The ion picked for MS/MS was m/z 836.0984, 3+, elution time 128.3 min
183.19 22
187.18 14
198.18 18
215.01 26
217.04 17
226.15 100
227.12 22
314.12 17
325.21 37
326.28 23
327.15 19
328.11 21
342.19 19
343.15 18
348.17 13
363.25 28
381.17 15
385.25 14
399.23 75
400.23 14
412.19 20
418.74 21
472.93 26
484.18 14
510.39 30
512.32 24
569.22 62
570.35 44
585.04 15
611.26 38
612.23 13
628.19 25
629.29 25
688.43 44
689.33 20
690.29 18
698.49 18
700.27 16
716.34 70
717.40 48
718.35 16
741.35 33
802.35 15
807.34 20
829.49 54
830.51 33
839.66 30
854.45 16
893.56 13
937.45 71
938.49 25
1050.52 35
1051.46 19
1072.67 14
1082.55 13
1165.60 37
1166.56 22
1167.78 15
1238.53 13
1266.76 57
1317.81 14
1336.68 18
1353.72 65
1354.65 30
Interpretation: (ac)-IWGLGFLPQVSTDLTPQTFSEK
Conf.: 80%
Other candidates: another sequence or form, 20%
Precursor neutral mass: 2505.273 Da
What each peak is:
314.12,a2
342.19,b2
363.25,y3
381.17,b3-18
399.23,b3
400.23,b3 iso1
418.74,y7^2
510.39,y4
512.32,b4
569.22,b5
611.26,y5
612.23,y5 iso1
688.43,a6
716.34,b6
829.49,b7
830.51,b7 iso1
839.66,y15^2
937.45,y8
938.49,y8 iso1
1050.52,y9
1051.46,y9 iso1
1072.67,b19^2
1165.60,y10
1166.56,y10 iso1
1266.76,y11
1336.68,y12-17
1353.72,y12
1354.65,y12 iso1

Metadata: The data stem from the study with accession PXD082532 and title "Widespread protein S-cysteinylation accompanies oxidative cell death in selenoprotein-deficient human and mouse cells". The study's record names Homo sapiens and Mus musculus. Experimental condition: extract: in-gel tryptic digest. The proteins had been digested by trypsin. Peptides were fragmented with HCD and the spectra were recorded on Orbitrap Fusion Lumos. Fragments were measured at unit resolution, so match them within 0.5 m/z.